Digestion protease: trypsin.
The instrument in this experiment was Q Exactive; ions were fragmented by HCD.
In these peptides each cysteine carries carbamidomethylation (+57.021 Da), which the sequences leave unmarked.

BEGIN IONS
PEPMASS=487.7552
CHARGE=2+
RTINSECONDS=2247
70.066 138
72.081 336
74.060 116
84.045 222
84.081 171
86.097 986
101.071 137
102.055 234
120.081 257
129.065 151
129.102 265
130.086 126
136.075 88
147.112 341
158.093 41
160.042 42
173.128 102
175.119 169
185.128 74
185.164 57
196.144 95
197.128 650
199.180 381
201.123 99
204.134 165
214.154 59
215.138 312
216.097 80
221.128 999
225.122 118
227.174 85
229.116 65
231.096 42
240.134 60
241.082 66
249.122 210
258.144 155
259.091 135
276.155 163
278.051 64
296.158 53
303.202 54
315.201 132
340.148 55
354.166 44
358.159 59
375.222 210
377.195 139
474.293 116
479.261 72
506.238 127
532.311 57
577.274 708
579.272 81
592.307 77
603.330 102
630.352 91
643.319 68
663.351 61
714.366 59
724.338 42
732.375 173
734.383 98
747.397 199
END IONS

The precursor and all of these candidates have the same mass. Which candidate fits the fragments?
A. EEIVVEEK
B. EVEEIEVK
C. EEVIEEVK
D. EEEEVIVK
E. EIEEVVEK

Best fit: E
How many b and y ions match? 4 for A, 4 for B, 4 for C, 2 for D and 6 for E.

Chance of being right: 99%
Fragment ions: 72.081 = imm V; 84.045 = imm E-H2O; 84.081 = imm K-NH3; 86.097 = imm L/I; 102.055 = a1; 129.102 = y1-H2O; 130.086 = y1-NH3; 147.112 = y1; 215.138 = a2; 225.122 = b2-H2O; 258.144 = y2-H2O; 276.155 = y2; 340.148 = int(EEV-H2O); 354.166 = b3-H2O; 358.159 = int(EEV); 375.222 = y3; 474.293 = y4; 603.330 = y5; 714.366 = y6-H2O; 732.375 = y6